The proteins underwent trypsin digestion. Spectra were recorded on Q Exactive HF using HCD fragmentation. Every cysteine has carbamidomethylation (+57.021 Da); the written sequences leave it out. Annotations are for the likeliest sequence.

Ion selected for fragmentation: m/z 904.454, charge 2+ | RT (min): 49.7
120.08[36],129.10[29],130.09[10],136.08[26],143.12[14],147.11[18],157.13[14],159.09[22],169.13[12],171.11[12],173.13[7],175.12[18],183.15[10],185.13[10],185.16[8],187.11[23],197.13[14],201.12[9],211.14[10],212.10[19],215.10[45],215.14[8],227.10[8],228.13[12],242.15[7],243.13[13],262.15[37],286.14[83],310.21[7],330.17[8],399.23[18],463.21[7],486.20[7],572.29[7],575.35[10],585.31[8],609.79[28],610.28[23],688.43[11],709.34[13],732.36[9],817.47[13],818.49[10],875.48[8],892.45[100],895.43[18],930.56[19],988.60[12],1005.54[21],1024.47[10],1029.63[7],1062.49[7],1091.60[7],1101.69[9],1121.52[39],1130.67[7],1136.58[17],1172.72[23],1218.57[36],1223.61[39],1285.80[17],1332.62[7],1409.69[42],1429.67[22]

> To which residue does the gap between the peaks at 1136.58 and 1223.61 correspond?
That is a gap of 87.03, so it matches serine (S) (residue mass 87.03).

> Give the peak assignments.
y1 175.12
y2 262.15
y8 892.45
y9 1005.54
y10 1136.58
y11 1223.61
y12 1409.69
b2 215.10
b3 286.14
b4 399.23
b5 585.31
a2 187.11
VA-CO internal 143.12
AI-CO internal 157.13
VA internal 171.11
LS-CO internal 173.13
IP-CO internal 183.15
AI internal 185.13
LS internal 201.12
IP internal 211.14
F immonium 120.08
W immonium 159.09

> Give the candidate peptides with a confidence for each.
DVAIWSMIPALSFDSR (confidence 0.99)

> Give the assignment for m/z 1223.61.
The ion y11 accounts for m/z 1223.61: the last 11 residues (SMIPALSFDSR), charge 1+.